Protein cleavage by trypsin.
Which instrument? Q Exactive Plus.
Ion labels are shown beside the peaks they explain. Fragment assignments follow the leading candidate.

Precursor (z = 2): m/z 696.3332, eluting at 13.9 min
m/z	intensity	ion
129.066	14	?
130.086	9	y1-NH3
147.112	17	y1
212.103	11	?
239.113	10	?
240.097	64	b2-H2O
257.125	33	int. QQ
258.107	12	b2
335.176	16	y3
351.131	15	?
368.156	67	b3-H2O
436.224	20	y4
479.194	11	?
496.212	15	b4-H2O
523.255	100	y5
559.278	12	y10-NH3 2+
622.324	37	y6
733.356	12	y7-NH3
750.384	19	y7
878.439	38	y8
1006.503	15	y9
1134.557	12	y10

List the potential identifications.
EQQQQQVSTGMK [0.99]

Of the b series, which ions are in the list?
b2.

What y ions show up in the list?
y1, y3, y4, y5, y6, y7, y8, y9 and y10.

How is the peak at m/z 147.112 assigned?
The signal at m/z 147.112 corresponds to y1, namely the last residue (K), charge 1+.